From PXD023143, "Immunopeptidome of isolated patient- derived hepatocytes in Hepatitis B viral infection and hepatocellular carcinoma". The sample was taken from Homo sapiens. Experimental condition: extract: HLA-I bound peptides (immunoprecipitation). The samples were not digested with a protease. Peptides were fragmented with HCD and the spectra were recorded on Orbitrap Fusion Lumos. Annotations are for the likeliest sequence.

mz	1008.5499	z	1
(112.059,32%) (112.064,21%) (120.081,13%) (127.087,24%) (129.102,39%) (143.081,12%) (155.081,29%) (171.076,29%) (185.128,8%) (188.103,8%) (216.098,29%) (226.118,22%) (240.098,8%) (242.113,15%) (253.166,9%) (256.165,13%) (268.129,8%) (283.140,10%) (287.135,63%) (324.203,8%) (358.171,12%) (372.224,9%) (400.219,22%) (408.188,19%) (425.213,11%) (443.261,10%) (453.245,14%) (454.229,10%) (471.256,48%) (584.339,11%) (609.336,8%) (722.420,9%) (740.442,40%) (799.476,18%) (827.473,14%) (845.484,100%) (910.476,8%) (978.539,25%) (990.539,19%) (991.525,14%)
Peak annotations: 425.21 is y3+ +RSY | 609.34 is y5+ +AI | 722.42 is y6+ +L | 216.10 is b2+ +SQ | 287.14 is b3+ +A | 400.22 is b4+ +L | 471.26 is b5+ +A | 584.34 is b6+ +I | 740.44 is b7+ +R | 827.47 is b8+ +S | 453.25 is b5-H2O+ | 454.23 is b5-NH3+ | 188.10 is a2+ | 372.22 is a4+ | 443.26 is a5+ | 799.48 is a8+ | 990.54 is p-H2O+ | 991.53 is p-NH3+ | 256.17 is int ALA
Rank 1: SQALAIRSY
Conf.: very high, 99%
PTMs: none; Formula: C44H73N13O14; Theoretical neutral mass: 1007.5400 Da; Precursor error: +2.6 ppm; Intensity explained: 45%; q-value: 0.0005; Source protein: Mitochondrial carrier homolog 1 (MTCH1, Q9NZJ7); Residues: 304-312; Protein's organism: Homo sapiens